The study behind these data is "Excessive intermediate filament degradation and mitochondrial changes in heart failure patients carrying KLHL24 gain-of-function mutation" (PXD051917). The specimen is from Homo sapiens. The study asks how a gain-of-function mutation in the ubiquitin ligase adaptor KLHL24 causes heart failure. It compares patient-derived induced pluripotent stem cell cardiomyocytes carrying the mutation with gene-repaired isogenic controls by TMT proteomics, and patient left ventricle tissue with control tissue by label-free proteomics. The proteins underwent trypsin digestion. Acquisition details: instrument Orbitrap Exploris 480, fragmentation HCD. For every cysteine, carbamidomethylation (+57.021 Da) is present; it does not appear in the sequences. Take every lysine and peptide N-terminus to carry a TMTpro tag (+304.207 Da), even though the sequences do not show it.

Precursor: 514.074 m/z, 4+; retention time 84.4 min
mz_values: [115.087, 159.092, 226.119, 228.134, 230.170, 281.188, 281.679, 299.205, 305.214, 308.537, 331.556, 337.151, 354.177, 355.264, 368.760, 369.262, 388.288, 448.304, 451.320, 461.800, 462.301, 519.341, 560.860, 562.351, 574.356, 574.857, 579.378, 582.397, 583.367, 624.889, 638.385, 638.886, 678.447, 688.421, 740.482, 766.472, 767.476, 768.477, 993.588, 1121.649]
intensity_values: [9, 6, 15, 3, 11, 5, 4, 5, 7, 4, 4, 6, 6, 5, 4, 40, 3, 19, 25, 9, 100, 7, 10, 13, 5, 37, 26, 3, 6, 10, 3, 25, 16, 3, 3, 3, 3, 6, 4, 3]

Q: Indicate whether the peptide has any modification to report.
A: No, none to report.

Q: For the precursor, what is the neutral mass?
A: Mass (neutral) 2052.267 Da, computed as (m/z − 1.00728) × 4.

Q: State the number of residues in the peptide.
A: A total of 9 residues.

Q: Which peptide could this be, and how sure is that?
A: KWPQQVVQK
Confidence: firm, 99%

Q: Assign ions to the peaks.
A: 159.092: immonium W, 226.119: int(PQ), 228.134: int(QV), 281.679: y2-NH3++, 305.214: cleaved tag, 354.177: int(PQQ), 369.262: b1++, 451.320: y1+, 462.301: b2++, 562.351: y2-NH3+, 574.857: b4++, 579.378: y2+, 638.886: b5++, 678.447: y3+, 688.421: b6++

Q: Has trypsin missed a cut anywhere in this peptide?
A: 1, namely after K1.

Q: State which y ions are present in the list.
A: y1, y2 and y3.

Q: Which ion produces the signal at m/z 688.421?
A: That's b6++ at m/z 688.421, in other words the first 6 residues (KWPQQV), charge 2+.